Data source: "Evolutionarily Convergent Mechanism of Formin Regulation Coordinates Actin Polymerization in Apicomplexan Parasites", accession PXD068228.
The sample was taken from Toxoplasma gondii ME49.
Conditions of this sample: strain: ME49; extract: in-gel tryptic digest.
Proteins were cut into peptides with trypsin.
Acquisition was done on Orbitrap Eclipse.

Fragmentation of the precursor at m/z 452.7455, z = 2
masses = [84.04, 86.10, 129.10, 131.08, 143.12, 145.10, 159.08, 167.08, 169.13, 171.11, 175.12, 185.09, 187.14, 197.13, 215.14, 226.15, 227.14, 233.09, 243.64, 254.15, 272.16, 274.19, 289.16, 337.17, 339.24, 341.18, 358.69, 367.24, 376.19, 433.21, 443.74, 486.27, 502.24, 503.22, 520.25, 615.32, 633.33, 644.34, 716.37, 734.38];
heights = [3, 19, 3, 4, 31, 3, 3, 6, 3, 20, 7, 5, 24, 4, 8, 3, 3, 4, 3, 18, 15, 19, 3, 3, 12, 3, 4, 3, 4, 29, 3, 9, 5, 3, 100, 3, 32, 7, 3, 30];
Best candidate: GLTLSGSGGR
Posterior probability: 0.99
Modified residues: none
Monoisotopic mass: 903.4774 Da
Precursor error: -1.0 ppm
Share of listed intensity explained: 79%
Bond coverage: 7 of 9
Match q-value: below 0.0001
What each peak is: 86.10 imm(L/I) | 143.12 a2 | 171.11 b2 | 175.12 y1 | 187.14 internal LT-CO | 197.13 internal LT-H2O | 215.14 internal LT | 254.15 b3-H2O | 272.16 b3 | 289.16 y3 | 358.69 y8-H2O(2+) | 367.24 b4-H2O | 376.19 y4 | 433.21 y5 | 443.74 precursor-H2O(2+) | 502.24 y6-H2O | 503.22 y6-NH3 | 520.25 y6 | 615.32 y7-H2O | 633.33 y7 | 716.37 y8-H2O | 734.38 y8